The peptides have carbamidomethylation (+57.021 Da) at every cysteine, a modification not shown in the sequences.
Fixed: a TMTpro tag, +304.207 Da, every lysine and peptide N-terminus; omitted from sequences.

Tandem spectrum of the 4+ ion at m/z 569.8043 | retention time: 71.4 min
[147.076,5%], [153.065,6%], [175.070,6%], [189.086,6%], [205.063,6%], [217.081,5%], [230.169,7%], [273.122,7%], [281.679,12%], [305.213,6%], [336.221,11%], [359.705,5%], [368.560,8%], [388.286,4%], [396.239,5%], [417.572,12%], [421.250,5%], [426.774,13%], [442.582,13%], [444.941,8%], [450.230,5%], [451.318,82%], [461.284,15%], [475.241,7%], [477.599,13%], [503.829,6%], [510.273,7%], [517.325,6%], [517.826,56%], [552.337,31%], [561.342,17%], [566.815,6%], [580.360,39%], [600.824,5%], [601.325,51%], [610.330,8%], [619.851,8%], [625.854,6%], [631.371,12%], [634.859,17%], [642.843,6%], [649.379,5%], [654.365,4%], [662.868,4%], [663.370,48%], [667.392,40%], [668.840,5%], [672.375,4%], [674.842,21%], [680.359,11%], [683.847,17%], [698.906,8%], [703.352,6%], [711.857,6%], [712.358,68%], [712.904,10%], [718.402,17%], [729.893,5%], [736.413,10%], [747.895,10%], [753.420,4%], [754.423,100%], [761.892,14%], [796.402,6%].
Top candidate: KDS(+79.97)LSM(+15.99)GVSSEK
Confidence: secure, 99%
Runners-up: n/a
Mods: phosphorylation on S3 and oxidation on M6
Molecular formula: C75[13C]21H166N17[15N]6O34PS
Theoretical neutral mass: 2275.1953 Da
Mass error: -3.1 ppm
Matched intensity: 72%
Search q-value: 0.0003
Neutral mass: 2275.188 Da
Ion assignments:
[147.076,5%] <SS-CO internal>, [153.065,6%] <none>, [175.070,6%] <SS internal>, [189.086,6%] <SE-CO internal>, [205.063,6%] <M(+15.99)G internal>, [217.081,5%] <SE internal>, [230.169,7%] <none>, [273.122,7%] <none>, [281.679,12%] <y2-H2O 2+>, [305.213,6%] <whole tag>, [336.221,11%] <none>, [359.705,5%] <none>, [368.560,8%] <none>, [388.286,4%] <none>, [396.239,5%] <none>, [417.572,12%] <none>, [421.250,5%] <none>, [426.774,13%] <b2 2+>, [442.582,13%] <none>, [444.941,8%] <none>, [450.230,5%] <none>, [451.318,82%] <y1>, [461.284,15%] <b3-H3PO4 2+>, [475.241,7%] <none>, [477.599,13%] <none>, [503.829,6%] <none>, [510.273,7%] <b3 2+>, [517.325,6%] <none>, [517.826,56%] <b4-H3PO4 2+>, [552.337,31%] <none>, [561.342,17%] <b5-H3PO4 2+>, [566.815,6%] <b4 2+>, [580.360,39%] <y2>, [600.824,5%] <none>, [601.325,51%] <b5-H2O 2+>, [610.330,8%] <b5 2+>, [619.851,8%] <none>, [625.854,6%] <none>, [631.371,12%] <none>, [634.859,17%] <b6-H3PO4 2+>, [642.843,6%] <none>, [649.379,5%] <y3-H2O>, [654.365,4%] <none>, [662.868,4%] <none>, [663.370,48%] <b7-H3PO4 2+>, [667.392,40%] <y3>, [668.840,5%] <none>, [672.375,4%] <none>, [674.842,21%] <b6-H2O 2+>, [680.359,11%] <none>, [683.847,17%] <b6 2+>, [698.906,8%] <none>, [703.352,6%] <b7-H2O 2+>, [711.857,6%] <none>, [712.358,68%] <b7 2+>, [712.904,10%] <b8-H3PO4 2+>, [718.402,17%] <none>, [729.893,5%] <none>, [736.413,10%] <y4-H2O>, [747.895,10%] <none>, [753.420,4%] <none>, [754.423,100%] <y4>, [761.892,14%] <b8 2+>, [796.402,6%] <b9-H2O 2+>.

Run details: Proteins were subjected to digestion with trypsin. MS2 fragmentation method: HCD.